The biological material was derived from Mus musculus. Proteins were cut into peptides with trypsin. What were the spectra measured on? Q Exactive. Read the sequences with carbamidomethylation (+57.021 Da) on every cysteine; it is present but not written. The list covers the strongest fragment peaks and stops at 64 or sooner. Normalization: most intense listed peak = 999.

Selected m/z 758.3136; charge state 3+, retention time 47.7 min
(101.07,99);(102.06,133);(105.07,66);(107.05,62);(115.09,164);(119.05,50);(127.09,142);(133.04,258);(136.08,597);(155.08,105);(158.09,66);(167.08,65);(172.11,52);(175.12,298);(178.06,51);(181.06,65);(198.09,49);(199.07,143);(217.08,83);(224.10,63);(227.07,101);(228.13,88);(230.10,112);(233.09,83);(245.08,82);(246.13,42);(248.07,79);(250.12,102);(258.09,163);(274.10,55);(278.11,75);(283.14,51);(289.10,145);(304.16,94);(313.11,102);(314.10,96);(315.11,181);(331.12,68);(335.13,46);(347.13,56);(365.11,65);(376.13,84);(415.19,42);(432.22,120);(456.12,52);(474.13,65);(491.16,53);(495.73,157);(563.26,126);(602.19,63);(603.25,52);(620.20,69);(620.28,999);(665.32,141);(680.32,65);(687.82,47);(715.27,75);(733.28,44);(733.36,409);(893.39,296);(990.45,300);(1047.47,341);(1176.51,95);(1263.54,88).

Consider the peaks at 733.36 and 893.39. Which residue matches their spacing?
The gap amounts to 160.03; the matching residue is cysteine (C) with carbamidomethylation at residue mass 160.03.

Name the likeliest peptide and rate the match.
1. EDSCQLNYSEGPCLGMQER (99%)

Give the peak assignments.
* 175.12 = y1
* 304.16 = y2
* 432.22 = y3
* 563.26 = y4
* 620.28 = y5
* 733.36 = y6
* 893.39 = y7
* 990.45 = y8
* 495.73 = y8^2
* 1047.47 = y9
* 1176.51 = y10
* 1263.54 = y11
* 245.08 = b2
* 620.20 = b5
* 733.28 = b6
* 158.09 = y1-NH3
* 415.19 = y3-NH3
* 603.25 = y5-NH3
* 227.07 = b2-H2O
* 314.10 = b3-H2O
* 474.13 = b4-H2O
* 602.19 = b5-H2O
* 715.27 = b6-H2O
* 102.06 = a1
* 217.08 = a2
* 127.09 = internal GP-CO
* 155.08 = internal GP
* 228.13 = internal LN
* 230.10 = internal PC-CO
* 248.07 = internal SC
* 250.12 = internal NY-CO
* 258.09 = internal PC
* 274.10 = internal SEG
* 278.11 = internal NY
* 289.10 = internal CQ
* 315.11 = internal GPC
* 376.13 = internal SCQ
* 491.16 = internal DSCQ
* 101.07 = Q immonium
* 133.04 = C(cam) immonium
* 136.08 = Y immonium